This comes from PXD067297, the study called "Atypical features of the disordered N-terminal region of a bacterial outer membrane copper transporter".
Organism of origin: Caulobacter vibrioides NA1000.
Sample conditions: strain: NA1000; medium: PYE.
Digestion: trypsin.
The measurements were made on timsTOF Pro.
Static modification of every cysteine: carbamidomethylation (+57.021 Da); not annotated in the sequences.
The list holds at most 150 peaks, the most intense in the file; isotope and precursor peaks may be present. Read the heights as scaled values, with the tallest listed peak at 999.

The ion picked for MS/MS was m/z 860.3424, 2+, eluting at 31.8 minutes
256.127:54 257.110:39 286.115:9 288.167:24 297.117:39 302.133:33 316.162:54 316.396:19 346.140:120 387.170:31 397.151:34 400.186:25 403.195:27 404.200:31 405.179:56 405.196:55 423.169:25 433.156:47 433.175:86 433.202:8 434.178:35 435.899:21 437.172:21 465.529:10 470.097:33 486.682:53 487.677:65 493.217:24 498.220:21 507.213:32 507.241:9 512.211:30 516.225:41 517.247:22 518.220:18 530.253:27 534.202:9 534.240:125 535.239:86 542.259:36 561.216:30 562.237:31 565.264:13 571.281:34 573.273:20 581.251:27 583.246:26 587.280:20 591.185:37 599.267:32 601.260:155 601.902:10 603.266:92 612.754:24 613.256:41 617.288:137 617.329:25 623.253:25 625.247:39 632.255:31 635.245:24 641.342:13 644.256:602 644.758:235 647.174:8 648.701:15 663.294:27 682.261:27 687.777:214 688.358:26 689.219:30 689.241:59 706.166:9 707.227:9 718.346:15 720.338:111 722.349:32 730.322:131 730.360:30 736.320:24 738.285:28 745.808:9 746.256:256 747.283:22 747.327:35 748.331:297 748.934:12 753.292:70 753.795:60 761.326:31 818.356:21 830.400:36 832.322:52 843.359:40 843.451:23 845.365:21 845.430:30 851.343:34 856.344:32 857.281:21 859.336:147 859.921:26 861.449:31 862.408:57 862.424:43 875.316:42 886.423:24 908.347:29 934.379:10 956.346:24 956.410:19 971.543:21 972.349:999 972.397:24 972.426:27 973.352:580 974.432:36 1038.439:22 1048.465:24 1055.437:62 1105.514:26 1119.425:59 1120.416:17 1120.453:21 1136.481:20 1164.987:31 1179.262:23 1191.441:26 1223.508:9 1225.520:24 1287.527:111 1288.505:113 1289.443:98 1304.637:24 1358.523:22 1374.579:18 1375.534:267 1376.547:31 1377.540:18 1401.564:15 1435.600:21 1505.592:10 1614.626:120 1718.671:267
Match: DVMSPAFPEGPCM(ox)HE
Match probability: 0.99
Competing matches: n/a
Modifications: oxidation on M13 | Monoisotopic mass: 1718.6739 Da | Precursor mass error: -2.1 ppm | Bond coverage: 8 of 14 | Protein: Probable glycine dehydrogenase (decarboxylating) subunit 2 (gcvPB, Q9A354) | Position in protein: 397-411 | Protein's organism: Caulobacter vibrioides | Precursor neutral mass: 1718.670 Da | Residues the ladder does not order: D1-V2, P5-A6, P11-E15
Fragment assignments: {"972.349": "y8", "644.256": "y11^2", "973.352": "y8 M+1", "748.331": "b7", "746.256": "y6", "644.758": "y11^2 M+1", "687.777": "y12^2", "601.260": "b6", "730.322": "b7-H2O", "346.140": "b3", "720.338": "a7", "1287.527": "y11", "433.175": "b4", "753.292": "y13^2", "753.795": "y13^2 M+1", "1119.425": "y9", "689.241": "y5", "405.179": "a4", "256.127": "SPA internal", "486.682": "y8^2", "875.316": "y7", "542.259": "PAFPE internal", "974.432": "b9", "434.178": "b4 M+1", "851.343": "prec-H2O^2", "387.170": "MSPA internal", "512.211": "b5-H2O", "682.261": "y6-CH4SO", "403.195": "SPAF internal", "583.246": "b6-H2O", "635.245": "y11-H2O^2", "857.281": "y7-H2O", "573.273": "a6", "956.410": "b9-H2O", "1505.592": "y13", "1223.508": "y11-CH4SO"}